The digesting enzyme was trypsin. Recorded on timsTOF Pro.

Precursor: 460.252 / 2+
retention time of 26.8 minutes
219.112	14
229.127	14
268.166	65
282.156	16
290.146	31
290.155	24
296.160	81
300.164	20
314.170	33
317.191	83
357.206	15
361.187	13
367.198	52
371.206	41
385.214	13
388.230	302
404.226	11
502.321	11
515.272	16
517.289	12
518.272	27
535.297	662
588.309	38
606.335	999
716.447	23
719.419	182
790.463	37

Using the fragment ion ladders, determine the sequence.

The precursor has m/z 460.252 and charge 2+, which gives a neutral mass of 918.489 Da.

In the y series, reading runs from the C-terminus and begins at water plus a proton (19.018):
y(n) 317.191: +298.173 = residues left unassigned
y(n) 388.230: +71.039 = A
y(n) 535.297: +147.067 = F
y(n) 606.335: +71.038 = A
y(n) 719.419: +113.084 = L/I
y(n) 790.463: +71.044 = A
What remains between the final y ion and the whole peptide (MH+)? 129.03 = E

Sequence with mass gaps: EALAFA[298.173 Da]. Each L may be isoleucine.

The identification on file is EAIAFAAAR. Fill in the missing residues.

298.173 Da is AAR, whose residues add up to 298.175.
Calculated mass 918.492 Da; observed 918.489 Da.

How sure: very high, 99%
Fragment assignments: 317.191 is y3+ | 388.230 is y4+ | 535.297 is y5+ | 606.335 is y6+ | 719.419 is y7+ | 790.463 is y8+ | 314.170 is b3+ | 229.127 is y2-NH3+ | 300.164 is y3-NH3+ | 371.206 is y4-NH3+ | 518.272 is y5-NH3+ | 296.160 is b3-H2O+ | 367.198 is b4-H2O+ | 219.112 is int(AF) | 361.187 is int(AFAA)